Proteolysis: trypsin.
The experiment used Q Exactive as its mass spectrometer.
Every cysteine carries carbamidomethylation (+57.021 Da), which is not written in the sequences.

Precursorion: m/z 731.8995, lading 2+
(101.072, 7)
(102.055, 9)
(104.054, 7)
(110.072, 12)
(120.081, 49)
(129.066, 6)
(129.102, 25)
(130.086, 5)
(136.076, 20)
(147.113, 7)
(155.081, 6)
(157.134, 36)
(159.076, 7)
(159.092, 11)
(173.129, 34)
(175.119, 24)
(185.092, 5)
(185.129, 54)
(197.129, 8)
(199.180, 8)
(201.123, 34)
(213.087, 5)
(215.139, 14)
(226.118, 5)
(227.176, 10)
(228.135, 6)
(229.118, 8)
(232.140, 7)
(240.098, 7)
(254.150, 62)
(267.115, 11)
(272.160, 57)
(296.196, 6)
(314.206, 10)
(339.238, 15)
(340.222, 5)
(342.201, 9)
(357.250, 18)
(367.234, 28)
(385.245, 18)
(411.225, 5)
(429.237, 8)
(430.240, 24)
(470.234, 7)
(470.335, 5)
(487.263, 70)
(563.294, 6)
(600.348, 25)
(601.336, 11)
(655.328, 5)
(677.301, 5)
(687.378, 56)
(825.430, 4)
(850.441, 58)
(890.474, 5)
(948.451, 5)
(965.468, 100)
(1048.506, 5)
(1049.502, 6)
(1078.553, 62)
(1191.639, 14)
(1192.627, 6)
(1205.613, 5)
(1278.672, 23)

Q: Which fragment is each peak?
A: {"175.119": "y1 +R", "232.140": "y2 +G", "430.240": "y4 +PT", "487.263": "y5 +G", "600.348": "y6 +L", "687.378": "y7 +S", "850.441": "y8 +Y", "965.468": "y9 +D", "1078.553": "y10 +L", "1191.639": "y11 +L", "1278.672": "y12 +S", "185.129": "b2 +LA", "272.160": "b3 +S", "385.245": "b4 +L", "470.234": "y5-NH3", "948.451": "y9-NH3", "254.150": "b3-H2O", "367.234": "b4-H2O", "157.134": "a2", "357.250": "a4", "155.081": "int(GP)", "159.076": "int(AS)", "173.129": "int(SL-CO)", "199.180": "int(LL-CO)", "201.123": "int(SL)", "227.176": "int(LL)", "229.118": "int(LD)", "296.196": "int(SLL-H2O)", "314.206": "int(SLL)", "342.201": "int(LLD)", "429.237": "int(SLLD)", "136.076": "immonium Y"}

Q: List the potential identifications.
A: LASLLDYSLGPTGR [99%]

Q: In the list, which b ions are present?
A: b2, b3 and b4.

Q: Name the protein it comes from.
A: SPFH/band 7 domain protein (MXAN_6542, Q1CY59), residues 92 to 105.

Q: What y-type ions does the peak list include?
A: y1, y2, y4, y5, y6, y7, y8, y9, y10, y11 and y12.

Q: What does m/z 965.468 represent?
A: The peak at m/z 965.468 is y9: the last 9 residues (DYSLGPTGR), charge 1+.